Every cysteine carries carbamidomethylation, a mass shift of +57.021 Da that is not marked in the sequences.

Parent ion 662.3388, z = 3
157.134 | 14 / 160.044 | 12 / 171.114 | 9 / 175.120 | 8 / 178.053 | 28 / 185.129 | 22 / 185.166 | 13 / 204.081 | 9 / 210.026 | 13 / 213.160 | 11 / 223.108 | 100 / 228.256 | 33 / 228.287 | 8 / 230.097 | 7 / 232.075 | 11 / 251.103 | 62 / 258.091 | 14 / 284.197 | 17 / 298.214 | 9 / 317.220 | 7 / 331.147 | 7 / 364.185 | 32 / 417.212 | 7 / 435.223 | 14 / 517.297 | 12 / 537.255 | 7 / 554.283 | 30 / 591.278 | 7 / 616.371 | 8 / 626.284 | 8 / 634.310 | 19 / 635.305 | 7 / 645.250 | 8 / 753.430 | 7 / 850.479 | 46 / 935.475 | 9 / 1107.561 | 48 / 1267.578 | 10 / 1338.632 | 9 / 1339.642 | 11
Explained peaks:
157.134	internal LA-CO
171.114	internal VA
185.129	internal LA
185.166	internal LV-CO
204.081	internal AC-CO
213.160	internal LV
223.108	a2
230.097	internal CP-CO
232.075	internal AC
251.103	b2
258.091	internal CP
284.197	internal ALV
298.214	internal LAL
317.220	y3
364.185	b3
417.212	b4-H2O
435.223	b4
517.297	y5
554.283	y10++
616.371	y6
634.310	y11++
753.430	y7
850.479	y8
1107.561	y10
1267.578	y11
1338.632	y12
1339.642	y12 13C
Potential peptides:
#1 SYLALVACPCPHVAEGLK - 99%
Modifications: only the fixed ones
Calculated mass: 1983.9910 Da
Mass error: +1.8 ppm
Cleavages seen: 11 of 17
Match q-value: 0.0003
Order taken from the database: S1-Y2, L5-V6, P9-C10, A14-E15, G16-K18

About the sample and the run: organism=Temnothorax nylanderi. Proteolytic enzyme: trypsin. Precursors were fragmented using HCD; instrument: Q Exactive HF.